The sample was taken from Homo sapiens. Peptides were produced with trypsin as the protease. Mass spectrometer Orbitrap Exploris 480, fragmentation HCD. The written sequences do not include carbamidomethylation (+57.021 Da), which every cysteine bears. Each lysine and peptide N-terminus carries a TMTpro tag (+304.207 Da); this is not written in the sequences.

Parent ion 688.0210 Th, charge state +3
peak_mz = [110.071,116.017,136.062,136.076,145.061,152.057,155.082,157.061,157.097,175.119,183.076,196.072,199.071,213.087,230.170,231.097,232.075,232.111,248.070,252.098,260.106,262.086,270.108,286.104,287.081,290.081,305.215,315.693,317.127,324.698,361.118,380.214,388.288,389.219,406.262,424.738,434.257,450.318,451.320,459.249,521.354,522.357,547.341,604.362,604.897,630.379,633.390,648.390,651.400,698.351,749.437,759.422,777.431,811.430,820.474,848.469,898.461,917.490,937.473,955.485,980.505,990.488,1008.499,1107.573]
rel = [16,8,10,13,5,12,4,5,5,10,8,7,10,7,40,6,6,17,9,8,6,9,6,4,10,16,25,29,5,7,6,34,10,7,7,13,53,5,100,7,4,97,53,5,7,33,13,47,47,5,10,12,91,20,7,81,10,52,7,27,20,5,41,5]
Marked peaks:
451.320	y1 +K
522.357	y2 +A
651.400	y3 +E
811.430	y4 +C
898.461	y5 +S
955.485	y6 +G
434.257	b1 +E
547.341	b2 +I
648.390	b3 +T
777.431	b4 +E
848.469	b5 +A
1008.499	b6 +C
1107.573	b7 +V
633.390	y3-H2O
937.473	y6-H2O
630.379	b3-H2O
759.422	b4-H2O
990.488	b6-H2O
406.262	a1
749.437	a4
820.474	a5
980.505	a6
145.061	int GS
157.097	int VG
213.087	int TE-H2O
231.097	int TE
232.075	int AC
232.111	int CV-CO
248.070	int SC
260.106	int CV
262.086	int CE-CO
290.081	int CE
317.127	int CVG
361.118	int EAC
305.215	whole tag
Leading candidate: EITEACVGSCEAK (confidence 0.99)
Mass error: +2.1 ppm
Share of listed intensity explained: 72%
Bonds covered: 12 of 12
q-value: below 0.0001
From protein: Transcription initiation factor TFIID subunit 6 (TAF6, P49848)
Position in protein: 226-238
Protein's organism: Homo sapiens